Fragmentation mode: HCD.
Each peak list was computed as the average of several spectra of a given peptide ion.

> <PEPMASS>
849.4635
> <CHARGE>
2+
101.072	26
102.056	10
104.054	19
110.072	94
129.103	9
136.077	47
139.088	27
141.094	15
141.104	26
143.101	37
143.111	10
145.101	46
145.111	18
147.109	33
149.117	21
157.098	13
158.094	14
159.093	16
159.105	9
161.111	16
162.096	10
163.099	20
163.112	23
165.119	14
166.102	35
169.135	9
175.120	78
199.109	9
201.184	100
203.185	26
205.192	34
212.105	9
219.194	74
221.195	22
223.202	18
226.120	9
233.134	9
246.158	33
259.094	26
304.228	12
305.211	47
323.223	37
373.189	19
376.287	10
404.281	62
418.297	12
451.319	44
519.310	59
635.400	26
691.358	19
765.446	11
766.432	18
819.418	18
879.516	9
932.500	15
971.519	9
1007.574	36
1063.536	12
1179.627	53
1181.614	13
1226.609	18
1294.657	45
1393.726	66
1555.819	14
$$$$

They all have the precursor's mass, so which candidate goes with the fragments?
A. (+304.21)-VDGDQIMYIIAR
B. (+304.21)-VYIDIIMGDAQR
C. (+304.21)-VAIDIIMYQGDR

Result: A, (+304.21)-VDGDQIMYIIAR.

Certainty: 0.99
Peak labels:
* 175.120 = y1
* 246.158 = y2
* 766.432 = y6
* 879.516 = y7
* 1007.574 = y8
* 1179.627 = y10
* 1294.657 = y11
* 404.281 = b1
* 519.310 = b2
* 691.358 = b4
* 819.418 = b5
* 932.500 = b6
* 1063.536 = b7
* 1226.609 = b8
* 158.094 = y1-NH3
* 376.287 = a1
* 373.189 = int QIM
* 101.072 = immonium Q
* 104.054 = immonium M
* 136.077 = immonium Y
* 305.211 = intact tag